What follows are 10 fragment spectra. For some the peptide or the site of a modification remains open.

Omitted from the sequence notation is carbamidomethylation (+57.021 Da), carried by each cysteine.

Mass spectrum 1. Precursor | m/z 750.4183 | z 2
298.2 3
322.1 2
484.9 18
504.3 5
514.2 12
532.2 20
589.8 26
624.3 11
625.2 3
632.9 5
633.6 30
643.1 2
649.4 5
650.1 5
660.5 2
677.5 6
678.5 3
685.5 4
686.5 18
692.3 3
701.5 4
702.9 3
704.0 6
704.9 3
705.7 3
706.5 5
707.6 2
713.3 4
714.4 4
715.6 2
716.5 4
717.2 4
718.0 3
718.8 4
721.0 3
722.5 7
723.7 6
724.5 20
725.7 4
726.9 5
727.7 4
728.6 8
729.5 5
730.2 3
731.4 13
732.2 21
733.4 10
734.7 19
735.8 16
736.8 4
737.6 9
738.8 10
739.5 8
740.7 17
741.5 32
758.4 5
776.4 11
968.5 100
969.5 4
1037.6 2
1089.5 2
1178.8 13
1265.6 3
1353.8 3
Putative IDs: {"SFSPIPFPPLTYK[+6.0201]": "favoured"}
Peak labels:
724.5,y6
968.5,y8
484.9,y8(2+)
1178.8,y10
589.8,y10(2+)
1265.6,y11
633.6,y11(2+)
322.1,b3
532.2,b5
776.4,b7
298.2,y2-H2O
706.5,y6-H2O
624.3,y11-H2O(2+)
514.2,b5-H2O
758.4,b7-H2O
504.3,a5
741.5,precursor-H2O(2+)
707.6,y6-H2O M+1
969.5,y8 M+1

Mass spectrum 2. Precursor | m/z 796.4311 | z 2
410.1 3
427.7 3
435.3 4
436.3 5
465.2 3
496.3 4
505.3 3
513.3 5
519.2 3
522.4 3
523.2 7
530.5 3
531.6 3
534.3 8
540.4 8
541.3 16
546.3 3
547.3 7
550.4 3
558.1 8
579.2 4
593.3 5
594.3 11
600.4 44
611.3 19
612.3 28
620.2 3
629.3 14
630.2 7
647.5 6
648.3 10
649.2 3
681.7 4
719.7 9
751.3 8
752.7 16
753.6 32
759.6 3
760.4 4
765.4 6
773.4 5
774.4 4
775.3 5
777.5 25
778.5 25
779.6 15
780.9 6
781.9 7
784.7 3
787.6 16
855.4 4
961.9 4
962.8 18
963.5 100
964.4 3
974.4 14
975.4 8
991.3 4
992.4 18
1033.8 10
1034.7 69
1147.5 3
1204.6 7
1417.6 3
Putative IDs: {"DNGTGIAPFLPNTIR[+6.0201]": "probable"}
Elemental formula: C64[13C]6H112N20O22; Matched intensity: 43%; Backbone bonds with an ion: 4 of 14; Organism: Saccharomyces cerevisiae
Peak labels:
719.7,y6
963.5,y8
1034.7,y9
1204.6,y11
558.1,b6
629.3,b7
540.4,b6-H2O
541.3,b6-NH3
611.3,b7-H2O
612.3,b7-NH3
855.4,b9-H2O
787.6,precursor-H2O(2+)
630.2,b7 M+1
964.4,y8 M+1

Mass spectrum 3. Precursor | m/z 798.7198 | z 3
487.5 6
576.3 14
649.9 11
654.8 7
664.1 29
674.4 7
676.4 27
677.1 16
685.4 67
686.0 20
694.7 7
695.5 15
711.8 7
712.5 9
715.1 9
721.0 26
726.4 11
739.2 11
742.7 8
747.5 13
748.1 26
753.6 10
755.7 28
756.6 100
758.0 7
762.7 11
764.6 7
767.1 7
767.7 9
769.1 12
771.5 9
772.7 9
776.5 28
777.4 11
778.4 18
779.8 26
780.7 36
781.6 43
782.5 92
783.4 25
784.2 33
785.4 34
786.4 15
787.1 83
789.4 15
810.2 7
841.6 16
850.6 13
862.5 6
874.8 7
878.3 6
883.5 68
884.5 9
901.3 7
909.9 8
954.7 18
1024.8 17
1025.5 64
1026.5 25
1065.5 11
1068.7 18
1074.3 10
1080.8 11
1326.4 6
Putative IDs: {"FSGGQTHFYPGFNATSLNDVTK[+6.0201]": "probable"}
Elemental formula: C102[13C]6H154N28O34; Matched intensity: 48%; Backbone bonds with an ion: 8 of 21; Organism: Saccharomyces cerevisiae
Peak labels:
695.5,y6
782.5,y7
883.5,y8
954.7,y9
1068.7,y10
685.4,y13(2+)
767.1,y14(2+)
1080.8,y20(2+)
862.5,b8
1025.5,b9
664.1,b12(2+)
756.6,b14(2+)
850.6,b16(2+)
764.6,y7-H2O
758.0,y14-H2O(2+)
654.8,b12-H2O(2+)
711.8,b13-H2O(2+)
747.5,b14-H2O(2+)
841.6,b16-H2O(2+)
721.0,b13(2+) or y20(3+)
783.4,y7 M+1
884.5,y8 M+1
1026.5,b9 M+1

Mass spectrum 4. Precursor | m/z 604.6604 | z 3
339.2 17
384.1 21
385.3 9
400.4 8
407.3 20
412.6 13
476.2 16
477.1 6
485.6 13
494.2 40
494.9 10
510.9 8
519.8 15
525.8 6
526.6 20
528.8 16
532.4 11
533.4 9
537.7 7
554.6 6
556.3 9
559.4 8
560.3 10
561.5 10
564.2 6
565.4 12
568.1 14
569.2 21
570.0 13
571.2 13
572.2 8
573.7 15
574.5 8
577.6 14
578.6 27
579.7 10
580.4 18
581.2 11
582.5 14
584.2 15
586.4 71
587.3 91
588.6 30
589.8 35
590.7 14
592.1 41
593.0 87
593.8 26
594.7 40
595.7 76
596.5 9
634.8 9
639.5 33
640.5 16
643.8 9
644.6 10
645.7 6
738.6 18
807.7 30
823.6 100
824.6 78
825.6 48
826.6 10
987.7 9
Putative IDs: {"TPYVHSNSTSVILPYK[+6.0201]": "uncertain"}
Peak labels:
526.6,y4
639.5,y5
738.6,y6
564.2,y10(2+)
807.7,y14(2+)
400.4,b7(2+)
987.7,b9
494.2,b9(2+)
537.7,b10(2+)
587.3,b11(2+)
643.8,b12(2+)
580.4,b5-H2O
640.5,y5 M+1

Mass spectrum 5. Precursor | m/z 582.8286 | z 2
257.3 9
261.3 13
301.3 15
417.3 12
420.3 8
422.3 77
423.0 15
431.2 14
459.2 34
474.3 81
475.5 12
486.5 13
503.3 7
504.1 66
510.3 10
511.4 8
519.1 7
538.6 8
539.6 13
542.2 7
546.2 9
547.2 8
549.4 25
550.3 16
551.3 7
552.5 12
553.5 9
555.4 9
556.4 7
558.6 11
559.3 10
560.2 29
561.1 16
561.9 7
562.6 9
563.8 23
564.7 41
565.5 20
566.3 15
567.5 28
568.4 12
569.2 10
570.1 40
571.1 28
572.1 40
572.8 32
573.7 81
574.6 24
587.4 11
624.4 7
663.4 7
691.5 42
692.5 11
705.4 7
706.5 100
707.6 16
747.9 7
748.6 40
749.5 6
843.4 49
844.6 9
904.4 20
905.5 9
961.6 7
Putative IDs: {"SAYHLIGGVGGK[+6.0201]": "secure"}
Elemental formula: C46[13C]6H83N15O15; Matched intensity: 37%; Backbone bonds with an ion: 5 of 11; Organism: Saccharomyces cerevisiae
Peak labels:
423.0,y5
706.5,y8
843.4,y9
422.3,y9(2+)
504.1,y10(2+)
459.2,b4
572.1,b5
431.2,a4
573.7,precursor-H2O(2+)
707.6,y8 M+1
844.6,y9 M+1

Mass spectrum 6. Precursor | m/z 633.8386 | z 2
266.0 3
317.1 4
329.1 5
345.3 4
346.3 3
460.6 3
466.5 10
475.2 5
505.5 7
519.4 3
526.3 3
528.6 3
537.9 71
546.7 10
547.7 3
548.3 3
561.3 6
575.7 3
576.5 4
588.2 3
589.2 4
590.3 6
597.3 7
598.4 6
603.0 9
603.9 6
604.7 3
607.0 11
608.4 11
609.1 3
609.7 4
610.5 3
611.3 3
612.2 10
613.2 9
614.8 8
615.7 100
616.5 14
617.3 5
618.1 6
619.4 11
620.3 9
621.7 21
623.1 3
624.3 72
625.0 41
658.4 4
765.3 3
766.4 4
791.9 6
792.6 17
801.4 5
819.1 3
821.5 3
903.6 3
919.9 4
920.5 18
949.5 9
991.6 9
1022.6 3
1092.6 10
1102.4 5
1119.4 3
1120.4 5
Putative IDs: {"SSTAQYYSILK[+6.0201]": "secure"}
Elemental formula: C51[13C]6H89N13O19; Matched intensity: 31%; Backbone bonds with an ion: 5 of 10; Organism: Saccharomyces cerevisiae
Peak labels:
466.5,y4
792.6,y6
920.5,y7
991.6,y8
1092.6,y9
546.7,y9(2+)
475.2,b5
801.4,b7
537.9,y9-H2O(2+)
329.1,b4-H2O
625.0,precursor-H2O(2+)

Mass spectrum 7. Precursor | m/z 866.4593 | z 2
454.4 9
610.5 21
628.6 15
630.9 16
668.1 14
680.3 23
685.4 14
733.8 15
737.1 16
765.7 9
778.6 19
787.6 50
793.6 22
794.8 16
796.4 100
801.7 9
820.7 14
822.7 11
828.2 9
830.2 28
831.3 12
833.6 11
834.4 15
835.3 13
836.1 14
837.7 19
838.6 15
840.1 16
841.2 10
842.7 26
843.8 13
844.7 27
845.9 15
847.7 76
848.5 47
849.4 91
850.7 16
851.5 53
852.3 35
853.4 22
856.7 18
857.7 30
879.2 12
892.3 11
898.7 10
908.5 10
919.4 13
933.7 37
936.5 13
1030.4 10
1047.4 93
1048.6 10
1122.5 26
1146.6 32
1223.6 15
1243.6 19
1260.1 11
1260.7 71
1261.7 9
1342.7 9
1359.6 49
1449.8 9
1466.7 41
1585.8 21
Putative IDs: {"SATIVNVNHWTNELK[+6.0201]": "secure"}
Elemental formula: C70[13C]6H120N22O24; Matched intensity: 47%; Backbone bonds with an ion: 11 of 14; Organism: Saccharomyces cerevisiae
Peak labels:
610.5,y5
796.4,y6
933.7,y7
1047.4,y8
1146.6,y9
1260.7,y10
630.9,y10(2+)
1359.6,y11
680.3,y11(2+)
737.1,y12(2+)
787.6,y13(2+)
685.4,b7
936.5,b9
1122.5,b10
1223.6,b11
1466.7,b13
1030.4,y8-NH3
1243.6,y10-NH3
1342.7,y11-NH3
919.4,b9-NH3
1449.8,b13-NH3
857.7,precursor-H2O(2+)
1048.6,y8 M+1
1261.7,y10 M+1

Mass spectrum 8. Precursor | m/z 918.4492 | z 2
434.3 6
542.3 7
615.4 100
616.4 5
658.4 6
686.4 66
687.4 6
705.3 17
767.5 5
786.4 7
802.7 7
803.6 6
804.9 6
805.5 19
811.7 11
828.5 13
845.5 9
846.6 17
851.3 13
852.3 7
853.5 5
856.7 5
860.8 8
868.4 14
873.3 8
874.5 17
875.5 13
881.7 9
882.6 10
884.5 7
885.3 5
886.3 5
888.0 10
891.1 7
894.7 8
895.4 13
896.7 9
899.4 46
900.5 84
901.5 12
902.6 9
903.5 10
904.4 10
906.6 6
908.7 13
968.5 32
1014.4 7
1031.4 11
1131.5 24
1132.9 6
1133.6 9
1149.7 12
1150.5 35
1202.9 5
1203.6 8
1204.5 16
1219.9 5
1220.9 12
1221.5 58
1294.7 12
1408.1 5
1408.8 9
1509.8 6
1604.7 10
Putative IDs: {"DPNTNYYYLAPSGVQK[+6.0201]": "probable"}
Elemental formula: C77[13C]6H120N20O27; Matched intensity: 19%; Backbone bonds with an ion: 6 of 15; Organism: Saccharomyces cerevisiae
Peak labels:
805.5,y8
968.5,y9
1131.5,y10
1294.7,y11
1408.8,y12
1509.8,y13
542.3,b5
705.3,b6
868.4,b7
1031.4,b8
851.3,b7-NH3
1014.4,b8-NH3
852.3,b7-NH3 M+1

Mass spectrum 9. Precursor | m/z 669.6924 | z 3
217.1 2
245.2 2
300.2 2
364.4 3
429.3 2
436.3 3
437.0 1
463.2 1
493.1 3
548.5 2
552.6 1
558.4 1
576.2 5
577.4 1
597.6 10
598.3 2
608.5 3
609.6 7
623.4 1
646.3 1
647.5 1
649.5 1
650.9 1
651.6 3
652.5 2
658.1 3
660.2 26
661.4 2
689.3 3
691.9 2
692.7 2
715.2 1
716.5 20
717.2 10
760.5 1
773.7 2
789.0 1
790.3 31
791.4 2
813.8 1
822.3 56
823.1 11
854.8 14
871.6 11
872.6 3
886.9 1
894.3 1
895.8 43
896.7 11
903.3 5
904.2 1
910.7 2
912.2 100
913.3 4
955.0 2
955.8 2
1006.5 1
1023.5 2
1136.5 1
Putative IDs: {"AIDEFITNLIPVYAEHR[+6.0201]": "probable"}
Elemental formula: C86[13C]6H141N23O27; Matched intensity: 47%; Backbone bonds with an ion: 5 of 16; Organism: Saccharomyces cerevisiae
Peak labels:
609.6,y10(2+)
660.2,y11(2+)
716.5,y12(2+)
854.8,y14(2+)
912.2,y15(2+)
608.5,y15(3+)
576.2,b5
689.3,b6
790.3,b7 or y13(2+)
577.4,b5 M+1

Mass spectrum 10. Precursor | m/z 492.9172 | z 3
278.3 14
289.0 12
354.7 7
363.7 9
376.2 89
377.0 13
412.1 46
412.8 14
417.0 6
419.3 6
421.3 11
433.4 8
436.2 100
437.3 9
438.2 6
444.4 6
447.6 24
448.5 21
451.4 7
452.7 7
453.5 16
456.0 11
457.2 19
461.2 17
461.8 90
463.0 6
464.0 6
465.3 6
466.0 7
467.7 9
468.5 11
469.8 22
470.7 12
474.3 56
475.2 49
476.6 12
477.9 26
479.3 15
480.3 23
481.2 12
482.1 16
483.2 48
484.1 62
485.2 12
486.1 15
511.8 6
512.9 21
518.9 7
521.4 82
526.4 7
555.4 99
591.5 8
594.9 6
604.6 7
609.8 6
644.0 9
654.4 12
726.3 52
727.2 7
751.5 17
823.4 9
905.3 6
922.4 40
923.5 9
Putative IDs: {"HIMDNDPVLFNR[+6.0201]": "uncertain"}
Peak labels:
555.4,y4
654.4,y5
751.5,y6
376.2,y6(2+)
726.3,b6
363.7,b6(2+)
823.4,b7
412.1,b7(2+)
922.4,b8
461.8,b8(2+)
479.3,b4-H2O
354.7,b6-H2O(2+)
452.7,b8-H2O(2+)
278.3,y4(2+) or y2-NH3
727.2,b6 M+1
923.5,b8 M+1

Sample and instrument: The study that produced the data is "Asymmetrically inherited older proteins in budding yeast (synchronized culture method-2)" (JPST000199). This sample is of Saccharomyces cerevisiae origin. The protein sample was treated with trypsin for digestion. Source instrument: LTQ Orbitrap. Fragment tolerance: 0.5 m/z.